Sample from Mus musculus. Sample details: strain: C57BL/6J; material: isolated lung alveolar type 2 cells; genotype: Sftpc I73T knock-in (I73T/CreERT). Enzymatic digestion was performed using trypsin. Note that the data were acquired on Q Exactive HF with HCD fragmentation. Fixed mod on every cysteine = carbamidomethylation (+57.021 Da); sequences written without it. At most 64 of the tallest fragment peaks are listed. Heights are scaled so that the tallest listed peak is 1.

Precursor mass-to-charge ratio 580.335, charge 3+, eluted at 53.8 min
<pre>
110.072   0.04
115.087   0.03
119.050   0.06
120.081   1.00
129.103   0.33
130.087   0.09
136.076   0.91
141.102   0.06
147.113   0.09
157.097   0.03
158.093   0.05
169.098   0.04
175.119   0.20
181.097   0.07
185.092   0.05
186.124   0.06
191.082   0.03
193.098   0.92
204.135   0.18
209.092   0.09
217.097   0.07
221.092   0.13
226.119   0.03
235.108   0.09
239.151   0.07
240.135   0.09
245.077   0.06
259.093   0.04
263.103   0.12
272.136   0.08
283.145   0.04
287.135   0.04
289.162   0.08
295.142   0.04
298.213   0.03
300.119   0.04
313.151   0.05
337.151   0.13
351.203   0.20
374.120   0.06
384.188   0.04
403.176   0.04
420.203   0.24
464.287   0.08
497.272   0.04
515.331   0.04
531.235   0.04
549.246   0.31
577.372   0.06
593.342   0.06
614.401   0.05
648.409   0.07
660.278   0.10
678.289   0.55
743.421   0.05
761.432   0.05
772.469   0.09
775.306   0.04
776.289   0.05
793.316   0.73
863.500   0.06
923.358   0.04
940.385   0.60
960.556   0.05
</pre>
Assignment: EPQKKPAPSQALLFGK (99%)
Mods: none; Molecular formula: C80H131N21O22; Backbone bonds with an ion: 8 of 15; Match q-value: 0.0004; Order not fixed by the main ion series: E1-A7, S9-Q10
Ion assignments: imm. F = 120.081, y1-H2O = 129.103, y3 = 351.203, y2 = 204.135, b3-H2O = 337.151, b2-H2O = 209.092, y1-NH3 = 130.087, y1 = 147.113, y4 = 464.287, y6 = 648.409, y8 = 863.500, y2-H2O = 186.124, b5-H2O = 593.342, y5 = 577.372, b7-H2O = 761.432, internal PSQ = 313.151, y9 = 960.556, internal APSQ = 384.188, internal PSQ-H2O = 295.142, internal PSQAL = 497.272, internal SQA = 287.135, internal ALL = 298.213
Another precursor seems to contribute: GYFDEEMNR [z=2] - y1 = 175.119, b2 = 221.092, y2 = 289.162, y3 = 420.203, y4 = 549.246, y5 = 678.289, y6 = 793.316, y7 = 940.385